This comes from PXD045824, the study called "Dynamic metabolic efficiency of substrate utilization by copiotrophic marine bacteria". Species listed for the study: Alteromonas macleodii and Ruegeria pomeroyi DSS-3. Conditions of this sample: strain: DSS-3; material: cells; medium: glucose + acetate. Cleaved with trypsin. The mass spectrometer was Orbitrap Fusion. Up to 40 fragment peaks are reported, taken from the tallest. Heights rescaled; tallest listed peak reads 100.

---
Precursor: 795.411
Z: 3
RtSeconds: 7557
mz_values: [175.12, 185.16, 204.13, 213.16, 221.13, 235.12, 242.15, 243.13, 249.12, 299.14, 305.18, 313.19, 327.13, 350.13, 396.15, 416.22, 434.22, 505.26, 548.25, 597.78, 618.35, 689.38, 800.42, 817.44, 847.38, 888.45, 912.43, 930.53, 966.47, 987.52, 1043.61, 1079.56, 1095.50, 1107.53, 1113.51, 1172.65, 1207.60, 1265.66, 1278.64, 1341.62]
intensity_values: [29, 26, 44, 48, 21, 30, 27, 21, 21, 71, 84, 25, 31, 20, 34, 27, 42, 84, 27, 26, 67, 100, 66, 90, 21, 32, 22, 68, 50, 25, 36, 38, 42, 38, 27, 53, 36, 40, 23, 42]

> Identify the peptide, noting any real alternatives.
FTPHPGGFANSVELIQALAETGK 0.99

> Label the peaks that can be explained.
204.13 (y2) | 221.13 (a2) | 235.12 (internal PH) | 242.15 (internal IQ) | 243.13 (internal EL) | 249.12 (b2) | 305.18 (y3) | 313.19 (internal IQA) | 416.22 (y4-H2O) | 434.22 (y4) | 505.26 (y5) | 548.25 (b11-H2O++) | 597.78 (b12-H2O++) | 618.35 (y6) | 689.38 (y7) | 800.42 (y8-NH3) | 817.44 (y8) | 912.43 (b9) | 930.53 (y9) | 1043.61 (y10) | 1095.50 (b11-H2O) | 1113.51 (b11) | 1172.65 (y11) | 1341.62 (b13)